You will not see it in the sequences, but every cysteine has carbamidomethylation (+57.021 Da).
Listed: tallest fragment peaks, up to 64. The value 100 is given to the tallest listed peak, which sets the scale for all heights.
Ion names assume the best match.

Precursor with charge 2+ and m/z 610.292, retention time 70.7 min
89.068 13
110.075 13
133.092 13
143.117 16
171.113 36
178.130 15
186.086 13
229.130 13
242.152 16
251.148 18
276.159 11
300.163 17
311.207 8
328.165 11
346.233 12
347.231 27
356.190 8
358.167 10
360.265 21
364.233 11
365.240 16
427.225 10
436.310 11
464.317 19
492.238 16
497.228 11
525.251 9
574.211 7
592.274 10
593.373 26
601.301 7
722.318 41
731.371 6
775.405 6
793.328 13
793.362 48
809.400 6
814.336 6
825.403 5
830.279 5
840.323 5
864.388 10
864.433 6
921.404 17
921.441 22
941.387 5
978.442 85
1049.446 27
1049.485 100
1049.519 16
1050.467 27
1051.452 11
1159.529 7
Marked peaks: a2 143.117 | b2 171.113 | b3 242.152 | y2 276.159 | b5 356.190 | b6 427.225 | y4 492.238 | y11 2+ 525.251 | precursor-H2O 2+ 601.301 | y7 793.362 | y8 864.388 | y9 921.404 | y10 978.442 | y11 1049.485
Likeliest peptide: AVAGGATAESEEK [0.98]
Theoretical neutral mass: 1218.5728 Da
Matched intensity: 42%
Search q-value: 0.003
Protein match: Large ribosomal subunit protein bL12 (rplL, A0A238GWG7)
Location: 44-56
Protein's organism: Helicobacter pylori
Neutral mass: 1218.569 Da
Cleavage: one end was not made by the enzyme
Order not fixed by the main ion series: A1-V2, T7-E9, S10-E11, E12-K13

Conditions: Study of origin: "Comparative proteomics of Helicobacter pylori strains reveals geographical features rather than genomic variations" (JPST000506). Conditions of this sample: organism: Helicobacter pylori. Proteolysis: trypsin.